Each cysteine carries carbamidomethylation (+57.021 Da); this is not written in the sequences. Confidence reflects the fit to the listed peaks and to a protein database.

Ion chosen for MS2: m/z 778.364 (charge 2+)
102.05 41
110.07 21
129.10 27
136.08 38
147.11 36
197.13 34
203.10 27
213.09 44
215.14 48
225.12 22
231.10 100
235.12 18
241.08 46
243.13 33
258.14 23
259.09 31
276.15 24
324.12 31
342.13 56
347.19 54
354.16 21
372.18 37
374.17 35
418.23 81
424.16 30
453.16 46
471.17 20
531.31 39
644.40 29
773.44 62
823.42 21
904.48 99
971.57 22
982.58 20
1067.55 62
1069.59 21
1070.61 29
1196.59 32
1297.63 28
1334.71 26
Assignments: 147.11 is y1 +K, 276.15 is y2 +E, 347.19 is y3 +A, 418.23 is y4 +A, 531.31 is y5 +L, 644.40 is y6 +L, 773.44 is y7 +E, 904.48 is y8 +M, 1067.55 is y9 +Y, 1196.59 is y10 +E, 1297.63 is y11 +T, 259.09 is b2 +EE, 129.10 is y1-H2O, 258.14 is y2-H2O, 241.08 is b2-H2O, 342.13 is b3-H2O, 471.17 is b4-H2O, 102.05 is a1, 231.10 is a2, 215.14 is int EL-CO, 225.12 is int EL-H2O, 243.13 is int EL, 374.17 is int MEL, 136.08 is immonium Y
Candidate peptides:
  EETEYMELLAAEK | 99%
Mods: none
Formula: C67H106N14O26S
Monoisotopic mass: 1554.7123 Da
Backbone bonds with an ion: 11 of 12
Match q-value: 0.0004

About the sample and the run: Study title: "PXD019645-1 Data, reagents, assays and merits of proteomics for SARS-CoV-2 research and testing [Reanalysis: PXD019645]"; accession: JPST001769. Protein digestion was performed with trypsin. Instrument: Orbitrap Fusion Lumos.